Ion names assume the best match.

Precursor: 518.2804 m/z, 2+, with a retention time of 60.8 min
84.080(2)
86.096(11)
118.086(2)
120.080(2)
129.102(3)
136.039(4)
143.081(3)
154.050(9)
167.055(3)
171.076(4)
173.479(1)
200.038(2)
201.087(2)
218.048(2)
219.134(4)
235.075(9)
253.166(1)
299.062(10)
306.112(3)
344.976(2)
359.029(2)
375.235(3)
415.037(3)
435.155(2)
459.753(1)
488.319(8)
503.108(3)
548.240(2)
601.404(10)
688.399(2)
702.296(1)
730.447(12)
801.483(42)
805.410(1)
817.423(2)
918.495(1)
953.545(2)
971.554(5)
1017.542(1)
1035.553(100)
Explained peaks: 219.134 y2 +SL | 375.235 y3 +R | 488.319 y4 +L | 601.404 y5 +I | 730.447 y6 +E | 801.483 y7 +A | 235.075 b2 +SM(ox) | 306.112 b3 +A | 435.155 b4 +E | 548.240 b5 +I | 817.423 b7 +LR | 171.076 b2-CH4SO | 1035.553 prec | 86.096 immonium L/I
Shortlist: {"SM(ox)AEILRSL": "99%"}
Chemical formula: C43H78N12O15S; Calculated mass: 1034.5430 Da; Matched intensity: 75%; Cleavages seen: 6 of 8; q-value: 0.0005; Observed mass: 1034.546 Da; Stretches of unproven order: S1-M2, S8-L9

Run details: Biological source: Homo sapiens. Conditions of this sample: run type: fraction series; strain: SK-N-MC expressing HLA-A*02:01; material: cells; health: Ewing sarcoma; treatment: untreated; extract: HLA class I peptides (bb7.2 immunoprecipitation); fraction: 9. These peptides were analyzed without prior protease digestion. Run on Orbitrap Fusion.